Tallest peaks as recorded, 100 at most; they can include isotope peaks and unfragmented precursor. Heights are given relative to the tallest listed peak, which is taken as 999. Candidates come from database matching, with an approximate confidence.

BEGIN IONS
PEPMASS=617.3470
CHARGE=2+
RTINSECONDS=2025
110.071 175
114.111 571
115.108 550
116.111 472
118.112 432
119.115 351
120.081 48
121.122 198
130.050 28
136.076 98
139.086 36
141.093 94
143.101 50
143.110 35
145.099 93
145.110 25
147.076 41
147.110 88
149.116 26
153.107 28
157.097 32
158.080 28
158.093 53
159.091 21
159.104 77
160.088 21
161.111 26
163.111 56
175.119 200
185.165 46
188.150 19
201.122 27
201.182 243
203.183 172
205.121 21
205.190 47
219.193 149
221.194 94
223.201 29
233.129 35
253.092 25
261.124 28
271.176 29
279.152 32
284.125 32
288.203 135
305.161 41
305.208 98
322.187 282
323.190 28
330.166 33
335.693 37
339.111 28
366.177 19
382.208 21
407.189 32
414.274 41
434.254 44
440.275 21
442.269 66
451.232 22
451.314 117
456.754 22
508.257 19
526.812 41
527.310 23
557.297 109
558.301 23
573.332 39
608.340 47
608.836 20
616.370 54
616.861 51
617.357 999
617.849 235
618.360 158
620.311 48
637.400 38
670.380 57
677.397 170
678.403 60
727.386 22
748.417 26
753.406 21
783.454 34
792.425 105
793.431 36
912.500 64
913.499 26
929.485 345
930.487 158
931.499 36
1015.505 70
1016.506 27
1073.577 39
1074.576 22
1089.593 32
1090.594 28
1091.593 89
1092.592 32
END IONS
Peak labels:
175.119 → y1 +R
322.187 → y2 +F
451.232 → y3 +E
677.397 → y5 +LI
792.425 → y6 +D
442.269 → b1 +[iTRAQ8plex]-H
557.297 → b2 +D
670.380 → b3 +L
783.454 → b4 +I
912.500 → b5 +E
456.754 → b5 2+
158.093 → y1-NH3
305.161 → y2-NH3
414.274 → a1
608.340 → prec-H2O 2+
110.071 → immonium H
114.111 → tag reporter
115.108 → tag reporter
116.111 → tag reporter
118.112 → tag reporter
119.115 → tag reporter
121.122 → tag reporter
323.190 → y2 isotope
558.301 → b2 isotope
608.836 → prec-H2O 2+ isotope
678.403 → y5 isotope
793.431 → y6 isotope
913.499 → b5 isotope
Possible peptides:
1. [iTRAQ8plex]-HDLIEFR (very strong)
Chemical formula: C49[13C]7H88N15[15N]O15
Monoisotopic mass: 1232.6820 Da
Bond coverage: 6 of 6
Order not shown by the fragments: none

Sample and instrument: Species sampled: Penaeus vannamei. Sample details: material: hepatopancreas; treatment: white spot syndrome virus infection; time: 12 h post infection. Protein digestion was performed with trypsin. Acquisition was done on Q Exactive HF.